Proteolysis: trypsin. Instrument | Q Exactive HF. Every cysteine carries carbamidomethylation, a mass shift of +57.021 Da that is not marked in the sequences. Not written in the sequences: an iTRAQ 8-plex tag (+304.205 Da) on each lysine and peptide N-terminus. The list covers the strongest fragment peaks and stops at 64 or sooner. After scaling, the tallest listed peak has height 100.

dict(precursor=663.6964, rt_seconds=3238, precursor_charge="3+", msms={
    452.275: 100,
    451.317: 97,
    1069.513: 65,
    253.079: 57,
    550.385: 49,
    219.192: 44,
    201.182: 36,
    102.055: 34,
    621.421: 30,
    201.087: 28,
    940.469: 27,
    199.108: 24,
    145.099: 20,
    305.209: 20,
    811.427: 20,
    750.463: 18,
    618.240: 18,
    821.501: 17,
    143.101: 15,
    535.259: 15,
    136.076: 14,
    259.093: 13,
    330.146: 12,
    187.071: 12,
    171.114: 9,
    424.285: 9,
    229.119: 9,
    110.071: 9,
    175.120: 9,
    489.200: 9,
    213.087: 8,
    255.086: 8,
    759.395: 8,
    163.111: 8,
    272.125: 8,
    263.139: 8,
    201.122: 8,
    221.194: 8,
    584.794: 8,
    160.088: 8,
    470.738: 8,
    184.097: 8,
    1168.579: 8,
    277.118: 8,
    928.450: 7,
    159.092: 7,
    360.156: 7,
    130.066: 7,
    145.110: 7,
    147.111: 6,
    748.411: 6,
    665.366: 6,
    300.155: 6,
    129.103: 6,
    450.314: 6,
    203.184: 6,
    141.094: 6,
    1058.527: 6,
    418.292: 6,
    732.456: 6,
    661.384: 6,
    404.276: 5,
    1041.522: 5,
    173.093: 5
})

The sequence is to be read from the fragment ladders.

The 3+ precursor ion, m/z 663.6964, has neutral mass 1988.067 Da.

y ions read from the C-terminal end; the starting point is water plus a proton (19.018):
y1 451.317: +432.299 = K(+304.21)
y2 550.385: +99.068 = V
y3 621.421: +71.036 = A
y4 750.463: +129.042 = E
y5 821.501: +71.038 = A
Going from the last y ion to the whole peptide (MH+): 1167.57 = a gap of unknown composition

The b ladder begins at 1.007 (a proton) and is read from the N-terminus:
b1 452.275: +451.268 = F with the terminal +304.21
b? 811.427: +359.152 = a gap of unknown composition
b? 940.469: +129.042 = E
b? 1069.513: +129.044 = E
b? 1168.579: +99.066 = V

From these steps alone: F{359.152}EEVAEAVK.

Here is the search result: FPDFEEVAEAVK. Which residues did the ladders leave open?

PDF accounts for the 359.152 gap (calc. 359.148).
Total: 1988.072 Da calculated, 1988.067 Da from the precursor.

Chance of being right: 99%
Identified fragments: {"451.32": "y1", "550.39": "y2", "621.42": "y3", "750.46": "y4", "821.50": "y5", "452.28": "b1", "811.43": "b4", "940.47": "b5", "1069.51": "b6", "1168.58": "b7", "732.46": "y4-H2O", "424.29": "a1", "1041.52": "a6", "171.11": "int VA", "173.09": "int AE-CO", "201.09": "int AE", "201.12": "int EV-CO", "213.09": "int PD", "229.12": "int EV", "259.09": "int EE", "272.13": "int AEA", "277.12": "int FE", "300.16": "int EVA", "360.16": "int PDF", "489.20": "int PDFE", "618.24": "int PDFEE", "102.06": "imm(E)", "305.21": "intact tag"}